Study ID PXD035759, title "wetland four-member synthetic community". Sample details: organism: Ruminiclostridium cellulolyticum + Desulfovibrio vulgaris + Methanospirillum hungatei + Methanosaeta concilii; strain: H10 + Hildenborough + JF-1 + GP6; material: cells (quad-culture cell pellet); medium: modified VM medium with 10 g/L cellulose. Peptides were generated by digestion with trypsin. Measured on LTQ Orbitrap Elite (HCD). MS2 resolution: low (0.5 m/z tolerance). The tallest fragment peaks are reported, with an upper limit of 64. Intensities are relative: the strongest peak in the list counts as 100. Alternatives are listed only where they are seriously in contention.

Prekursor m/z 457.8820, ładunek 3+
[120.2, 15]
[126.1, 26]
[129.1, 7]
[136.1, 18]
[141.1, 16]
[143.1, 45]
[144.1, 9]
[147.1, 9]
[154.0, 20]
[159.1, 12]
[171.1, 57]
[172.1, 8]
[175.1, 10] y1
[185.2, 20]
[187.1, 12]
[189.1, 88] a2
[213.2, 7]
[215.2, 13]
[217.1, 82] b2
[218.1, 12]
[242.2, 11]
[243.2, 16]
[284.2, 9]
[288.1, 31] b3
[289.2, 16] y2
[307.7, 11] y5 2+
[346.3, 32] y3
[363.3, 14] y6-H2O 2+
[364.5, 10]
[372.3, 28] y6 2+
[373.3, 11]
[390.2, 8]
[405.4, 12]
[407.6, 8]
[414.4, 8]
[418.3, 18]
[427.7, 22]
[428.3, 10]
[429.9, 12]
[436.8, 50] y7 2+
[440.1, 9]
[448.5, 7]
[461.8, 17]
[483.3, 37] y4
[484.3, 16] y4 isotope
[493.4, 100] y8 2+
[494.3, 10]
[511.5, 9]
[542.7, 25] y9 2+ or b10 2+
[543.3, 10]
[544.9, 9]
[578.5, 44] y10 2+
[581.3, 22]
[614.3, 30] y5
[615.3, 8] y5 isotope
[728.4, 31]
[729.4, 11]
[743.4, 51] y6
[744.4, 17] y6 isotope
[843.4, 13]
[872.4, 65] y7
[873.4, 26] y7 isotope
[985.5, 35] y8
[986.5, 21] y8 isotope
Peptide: SEAVIEEMHGNR (0.99)
Chemical formula: C55H90N18O21S | Precursor mass error: -0.5 ppm | Intensity explained: 58% | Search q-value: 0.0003 | Residues whose order the peaks leave open: S1-E2